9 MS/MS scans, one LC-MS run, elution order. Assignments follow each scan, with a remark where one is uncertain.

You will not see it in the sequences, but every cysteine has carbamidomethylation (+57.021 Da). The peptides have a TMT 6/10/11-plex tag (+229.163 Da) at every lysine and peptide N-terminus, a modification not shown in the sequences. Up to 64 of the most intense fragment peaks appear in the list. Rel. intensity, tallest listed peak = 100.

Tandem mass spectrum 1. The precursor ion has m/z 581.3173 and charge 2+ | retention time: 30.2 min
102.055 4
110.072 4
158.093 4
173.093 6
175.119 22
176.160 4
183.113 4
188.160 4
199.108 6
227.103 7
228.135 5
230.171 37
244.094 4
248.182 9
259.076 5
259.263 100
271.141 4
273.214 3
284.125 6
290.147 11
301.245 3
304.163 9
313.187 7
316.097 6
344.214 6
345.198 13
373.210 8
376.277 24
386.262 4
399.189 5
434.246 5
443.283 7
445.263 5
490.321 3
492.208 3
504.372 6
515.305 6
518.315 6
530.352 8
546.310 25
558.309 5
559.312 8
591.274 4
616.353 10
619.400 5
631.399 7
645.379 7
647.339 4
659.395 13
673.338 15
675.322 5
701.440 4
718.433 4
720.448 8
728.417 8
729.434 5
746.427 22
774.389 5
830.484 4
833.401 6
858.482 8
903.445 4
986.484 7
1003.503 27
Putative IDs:
1) VGETLEER (90%)
PTMs: only the fixed ones | Formula: C46[13C]4H85N12[15N]O18 | Calculated mass: 1160.6240 Da | Precursor mass error: -3.4 ppm | Bond coverage: 7 of 7 | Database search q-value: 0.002 | Observed mass: 1160.620 Da
What each peak is:
102.06 → imm(E)
158.09 → y1-NH3+
175.12 → y1+
230.17 → whole tag
301.25 → a1+
304.16 → y2+
386.26 → b2+
515.31 → b3+
616.35 → b4+
647.34 → y5+
701.44 → a5+
729.43 → b5+
830.48 → a6+
833.40 → y7+
858.48 → b6+

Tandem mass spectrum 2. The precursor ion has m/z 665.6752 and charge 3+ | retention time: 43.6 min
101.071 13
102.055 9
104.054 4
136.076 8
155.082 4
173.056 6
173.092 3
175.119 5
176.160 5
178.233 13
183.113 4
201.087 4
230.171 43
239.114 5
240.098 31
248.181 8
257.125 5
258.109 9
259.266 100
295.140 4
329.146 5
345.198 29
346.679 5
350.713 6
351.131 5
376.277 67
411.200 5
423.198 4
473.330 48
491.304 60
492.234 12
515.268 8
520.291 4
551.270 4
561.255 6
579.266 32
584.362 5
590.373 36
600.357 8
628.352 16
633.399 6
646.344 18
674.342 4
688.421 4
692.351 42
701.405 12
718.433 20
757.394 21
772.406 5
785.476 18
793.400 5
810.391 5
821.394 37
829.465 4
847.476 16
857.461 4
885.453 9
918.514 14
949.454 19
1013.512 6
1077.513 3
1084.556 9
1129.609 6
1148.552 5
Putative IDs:
1) N[Deamidated]M[Oxidation]SIEQQAEQVDK (99%)
PTMs: deamidation on N1 and oxidation on M2 | Formula: C77[13C]8H141N19[15N]2O31S | Calculated mass: 1994.0032 Da | Precursor mass error: +0.3 ppm | Bond coverage: 12 of 12 | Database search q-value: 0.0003 | Observed mass: 1994.004 Da
What each peak is:
101.07 → imm(Q)
102.06 → imm(E)
104.05 → imm(M)
173.09 → int. AE-CO
201.09 → int. AE
230.17 → whole tag
240.10 → int. EQ-H2O
257.13 → int. QQ
258.11 → int. EQ
329.15 → int. QAE
345.20 → b1+
350.71 → y4-H2O++
376.28 → y1+
491.30 → y2+
492.23 → b2+
515.27 → b3-CH4SO+
551.27 → a3+
561.26 → b3-H2O+
579.27 → b3+
590.37 → y3+
628.35 → b4-CH4SO+
674.34 → b4-H2O+
692.35 → b4+
701.41 → y4-NH3+
718.43 → y4+
757.39 → b5-CH4SO+
793.40 → a5+
821.39 → b5+
829.47 → y5-H2O+
847.48 → y5+
885.45 → b6-CH4SO+
918.51 → y6+
949.45 → b6+
1013.51 → b7-CH4SO+
1077.51 → b7+
1084.56 → b8-CH4SO+
1148.55 → b8+

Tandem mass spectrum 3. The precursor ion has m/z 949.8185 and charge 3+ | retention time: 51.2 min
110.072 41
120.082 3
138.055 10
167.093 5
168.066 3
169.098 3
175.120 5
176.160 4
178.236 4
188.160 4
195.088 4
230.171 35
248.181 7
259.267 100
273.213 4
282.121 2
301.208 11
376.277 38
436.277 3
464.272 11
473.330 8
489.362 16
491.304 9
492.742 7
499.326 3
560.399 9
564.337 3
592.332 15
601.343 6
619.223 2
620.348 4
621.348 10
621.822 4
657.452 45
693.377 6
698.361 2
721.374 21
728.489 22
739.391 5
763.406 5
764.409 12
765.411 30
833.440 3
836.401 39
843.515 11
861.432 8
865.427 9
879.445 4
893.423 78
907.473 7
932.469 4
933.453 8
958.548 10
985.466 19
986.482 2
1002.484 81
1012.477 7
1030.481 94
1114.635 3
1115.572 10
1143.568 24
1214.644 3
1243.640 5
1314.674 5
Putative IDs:
1) AYQEN[Deamidated]GHIVAM[Oxidation]TGDGVN[Deamidated]DAPAIK (70%)
2) AYQEN[Deamidated]GHIVAM[Oxidation]TGDGVNDAPAIK picked at isotope +1 (20%)
Deamidation and a 13C precursor both add about 1 Da.
Observed mass: 2846.434 Da
What each peak is for the leading candidate:
110.07 → imm(H)
167.09 → int. GH-CO
169.10 → int. AP
195.09 → int. GH
230.17 → whole tag
273.21 → a1+
301.21 → b1+
376.28 → y1+
436.28 → a2+
464.27 → b2+
489.36 → y2+
560.40 → y3+
564.34 → a3+
592.33 → b3+
621.82 → b9++
657.45 → y4+
693.38 → a4+
721.37 → b4+
728.49 → y5+
836.40 → b5+
843.52 → y6+
865.43 → a6+
893.42 → b6+
958.55 → y7+
1002.48 → a7+
1012.48 → b7-H2O+
1030.48 → b7+
1114.64 → y9+
1115.57 → a8+
1143.57 → b8+

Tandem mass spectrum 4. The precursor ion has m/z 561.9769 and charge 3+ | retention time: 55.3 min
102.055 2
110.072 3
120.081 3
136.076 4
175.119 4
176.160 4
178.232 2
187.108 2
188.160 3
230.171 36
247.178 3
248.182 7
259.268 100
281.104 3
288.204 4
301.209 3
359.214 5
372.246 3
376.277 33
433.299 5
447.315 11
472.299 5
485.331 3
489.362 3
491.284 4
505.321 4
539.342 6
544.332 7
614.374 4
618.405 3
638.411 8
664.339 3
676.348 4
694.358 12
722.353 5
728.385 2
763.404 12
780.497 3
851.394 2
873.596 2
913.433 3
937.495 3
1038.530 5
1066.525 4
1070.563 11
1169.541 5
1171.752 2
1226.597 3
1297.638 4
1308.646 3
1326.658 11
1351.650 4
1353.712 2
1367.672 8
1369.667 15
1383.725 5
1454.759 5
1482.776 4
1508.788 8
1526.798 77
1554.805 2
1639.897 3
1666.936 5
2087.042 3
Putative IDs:
1) AALETAEEIEK, carrying a sodium ion in place of a proton (+21.982 Da) at an undetermined site (40%)
Observed mass: 1682.909 Da
What each peak is:
102.06 → imm(E)
230.17 → whole tag
301.21 → b1+
372.25 → b2+
376.28 → y1+
485.33 → b3+
505.32 → y2+
614.37 → b4+
618.41 → y3+
1038.53 → a8+
1066.53 → b8+
1070.56 → y7+
1308.65 → b10+
1383.73 → y10+

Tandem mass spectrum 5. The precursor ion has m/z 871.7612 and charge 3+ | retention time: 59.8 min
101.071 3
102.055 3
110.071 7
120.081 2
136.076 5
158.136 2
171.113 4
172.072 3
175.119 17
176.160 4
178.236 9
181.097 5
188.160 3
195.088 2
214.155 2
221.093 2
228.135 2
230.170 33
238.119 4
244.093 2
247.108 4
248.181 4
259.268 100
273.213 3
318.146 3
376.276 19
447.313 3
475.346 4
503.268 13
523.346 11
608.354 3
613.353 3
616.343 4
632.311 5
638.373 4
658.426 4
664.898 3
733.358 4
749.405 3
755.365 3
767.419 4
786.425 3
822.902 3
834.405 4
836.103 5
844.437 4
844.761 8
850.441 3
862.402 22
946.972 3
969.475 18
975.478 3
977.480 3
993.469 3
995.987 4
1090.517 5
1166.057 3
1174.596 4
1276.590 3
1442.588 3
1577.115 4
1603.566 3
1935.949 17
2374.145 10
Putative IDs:
1) TGDETEIN[Deamidated]GQGPTISDEDFK picked at isotope +1 (90%)
PTMs: deamidation on N8 | Formula: C105[13C]8H176N24[15N]2O44 | Calculated mass: 2611.2543 Da | Bond coverage: 11 of 19 | Observed mass: 2612.262 Da (M+1 peak)
What each peak is:
101.07 → imm(Q)
102.06 → imm(E)
120.08 → imm(F)
230.17 → whole tag
376.28 → y1+
503.27 → b3+
523.35 → y2+
632.31 → b4+
638.37 → y3+
733.36 → b5+
749.41 → y4-H2O+
767.42 → y4+
834.41 → a6+
862.40 → b6+
969.48 → y6+
975.48 → b7+
1090.52 → b8+

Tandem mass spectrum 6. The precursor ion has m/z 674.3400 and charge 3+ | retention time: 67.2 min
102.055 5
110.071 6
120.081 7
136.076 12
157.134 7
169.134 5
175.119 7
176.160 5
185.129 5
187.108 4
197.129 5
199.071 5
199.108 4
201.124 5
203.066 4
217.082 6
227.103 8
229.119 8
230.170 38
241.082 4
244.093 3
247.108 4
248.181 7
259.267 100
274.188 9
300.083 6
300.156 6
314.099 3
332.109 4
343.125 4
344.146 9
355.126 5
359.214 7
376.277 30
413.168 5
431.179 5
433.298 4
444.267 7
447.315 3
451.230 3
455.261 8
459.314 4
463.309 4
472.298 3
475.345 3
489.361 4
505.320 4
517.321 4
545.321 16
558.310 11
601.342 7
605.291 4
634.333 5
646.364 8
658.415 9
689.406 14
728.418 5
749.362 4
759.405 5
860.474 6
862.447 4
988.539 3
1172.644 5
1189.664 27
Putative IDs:
1) PFAISDQAEEVSEDVR (85%)
PTMs: only the fixed ones | Formula: C84[13C]4H138N21[15N]O32 | Calculated mass: 2019.9952 Da | Precursor mass error: +1.5 ppm | Bond coverage: 6 of 15 | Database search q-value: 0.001 | Observed mass: 2019.998 Da
What each peak is:
102.06 → imm(E)
120.08 → imm(F)
175.12 → y1+
230.17 → whole tag
274.19 → y2+
605.29 → y5+
658.42 → b4+
860.47 → b6+
988.54 → b7+

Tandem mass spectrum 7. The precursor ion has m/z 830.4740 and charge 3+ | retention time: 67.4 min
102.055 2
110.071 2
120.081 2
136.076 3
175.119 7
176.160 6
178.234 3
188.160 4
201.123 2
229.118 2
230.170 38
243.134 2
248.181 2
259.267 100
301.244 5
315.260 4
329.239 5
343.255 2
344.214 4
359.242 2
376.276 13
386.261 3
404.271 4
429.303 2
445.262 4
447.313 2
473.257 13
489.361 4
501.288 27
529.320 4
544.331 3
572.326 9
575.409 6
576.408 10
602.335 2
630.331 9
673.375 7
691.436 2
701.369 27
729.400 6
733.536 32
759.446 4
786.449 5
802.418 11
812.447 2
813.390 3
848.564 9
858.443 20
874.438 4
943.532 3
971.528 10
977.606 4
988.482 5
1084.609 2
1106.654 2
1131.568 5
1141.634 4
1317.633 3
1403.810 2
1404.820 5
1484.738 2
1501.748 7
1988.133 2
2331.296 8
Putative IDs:
1) VGDEVEIIGLQEEN[Deamidated]KK picked at isotope +1 (90%)
PTMs: deamidation on N14 | Formula: C101[13C]12H189N22[15N]3O36 | Calculated mass: 2487.4041 Da | Bond coverage: 14 of 15 | Observed mass: 2488.400 Da (M+1 peak)
What each peak is:
102.06 → imm(E)
230.17 → whole tag
301.24 → a1+
329.24 → b1+
376.28 → y1+
386.26 → b2+
501.29 → b3+
602.34 → a4+
630.33 → b4+
729.40 → b5+
733.54 → y2+
759.45 → y9++
848.56 → y3+
858.44 → b6+
943.53 → a7+
971.53 → b7+
977.61 → y4+
1084.61 → b8+
1106.65 → y5+
1141.63 → b9+
1404.82 → y8+
1988.13 → y13+

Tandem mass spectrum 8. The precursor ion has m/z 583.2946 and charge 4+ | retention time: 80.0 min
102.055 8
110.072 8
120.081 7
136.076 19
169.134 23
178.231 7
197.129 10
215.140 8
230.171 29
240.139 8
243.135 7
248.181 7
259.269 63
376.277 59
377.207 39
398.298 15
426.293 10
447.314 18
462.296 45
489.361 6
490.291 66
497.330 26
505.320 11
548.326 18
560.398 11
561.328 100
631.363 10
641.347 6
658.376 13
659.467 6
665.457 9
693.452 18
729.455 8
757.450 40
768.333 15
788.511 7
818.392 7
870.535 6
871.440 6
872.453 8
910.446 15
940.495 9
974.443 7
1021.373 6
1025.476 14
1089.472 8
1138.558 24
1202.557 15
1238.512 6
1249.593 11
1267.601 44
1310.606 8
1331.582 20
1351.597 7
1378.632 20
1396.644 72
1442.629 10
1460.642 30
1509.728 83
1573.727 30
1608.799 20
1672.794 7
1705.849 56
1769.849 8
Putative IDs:
1) M[Oxidation]IAPVLEELDQEMGDK, carrying a potassium ion in place of a proton (+37.956 Da) at an undetermined site (90%)
Observed mass: 2329.149 Da
What each peak is:
102.06 → imm(E)
230.17 → whole tag
376.28 → y1+
377.21 → b1+
426.29 → b2-CH4SO+
462.30 → a2+
490.29 → b2+
497.33 → b3-CH4SO+
548.33 → y3+
561.33 → b3+
658.38 → b4+
693.45 → b5-CH4SO+
729.46 → a5+
757.45 → b5+
870.54 → b6+
1331.58 → y9+

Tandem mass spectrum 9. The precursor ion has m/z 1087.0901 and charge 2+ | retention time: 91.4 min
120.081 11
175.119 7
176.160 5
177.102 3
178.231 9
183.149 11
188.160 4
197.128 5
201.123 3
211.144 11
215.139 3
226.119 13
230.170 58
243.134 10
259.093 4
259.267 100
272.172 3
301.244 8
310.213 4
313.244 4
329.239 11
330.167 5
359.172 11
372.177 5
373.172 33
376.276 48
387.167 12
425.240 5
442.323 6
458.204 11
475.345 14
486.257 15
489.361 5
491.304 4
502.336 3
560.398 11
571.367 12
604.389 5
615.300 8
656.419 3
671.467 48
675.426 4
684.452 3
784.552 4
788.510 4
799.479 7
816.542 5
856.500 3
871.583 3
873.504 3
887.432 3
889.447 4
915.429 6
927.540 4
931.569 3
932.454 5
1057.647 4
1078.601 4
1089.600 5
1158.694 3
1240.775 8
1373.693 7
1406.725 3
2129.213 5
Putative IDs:
1) VACPDERAANAIADIK picked at isotope +1 (50%)
2) VACPDERAAN[Deamidated]AIADIK (10%)
3) PESGM[Oxidation]LPEALDIAEVK (5%)
Observed mass: 2172.166 Da (M+1 peak)
What each peak is for the leading candidate:
230.17 → whole tag
301.24 → a1+
329.24 → b1+
376.28 → y1+
489.36 → y2+
604.39 → y3+
675.43 → y4+
788.51 → y5+

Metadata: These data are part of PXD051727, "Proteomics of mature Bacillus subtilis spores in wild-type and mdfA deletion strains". Material from Bacillus subtilis PY79 was analysed. The sample: strain: PY79; material: mature spores; extract: high pH reversed-phase peptide fraction; fraction: 1. Enzyme used for proteolysis: trypsin. Instrument for these spectra: Orbitrap Fusion.